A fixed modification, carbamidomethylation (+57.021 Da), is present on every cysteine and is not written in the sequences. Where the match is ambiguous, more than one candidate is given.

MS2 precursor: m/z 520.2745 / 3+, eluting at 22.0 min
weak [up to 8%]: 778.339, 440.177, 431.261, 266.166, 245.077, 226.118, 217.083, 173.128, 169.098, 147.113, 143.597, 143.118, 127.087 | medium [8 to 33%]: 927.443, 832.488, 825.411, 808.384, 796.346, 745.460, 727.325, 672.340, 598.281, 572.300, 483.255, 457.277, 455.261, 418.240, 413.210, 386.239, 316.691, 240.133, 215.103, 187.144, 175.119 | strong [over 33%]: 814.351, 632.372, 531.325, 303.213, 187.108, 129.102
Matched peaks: 143.60 y2-NH3²⁺, 175.12 y1, 217.08 int ES, 226.12 int KD(-18.01), 245.08 int DE, 266.17 y4²⁺, 303.21 y2, 316.69 y5²⁺, 418.24 y3, 455.26 a5, 483.26 b5, 531.33 y4, 598.28 b6, 632.37 y5, 672.34 y12²⁺, 727.33 b7, 745.46 y6, 796.35 b8-H2O, 814.35 b8, 832.49 y7, 927.44 b9
Candidate: SKD(-18.01)GIDESLTLDKR [more likely than not]; SKDGID(-18.01)ESLTLDKR [less likely]
Source protein: Aminopeptidase (SMACR_00380, A0A8S8ZP02); Residues: 607-620; Organism: Sordaria macrospora; Precursor neutral mass: 1557.802 Da

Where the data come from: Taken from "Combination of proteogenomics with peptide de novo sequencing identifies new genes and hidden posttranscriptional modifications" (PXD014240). The sample material stems from Sordaria macrospora. The digestion used trypsin.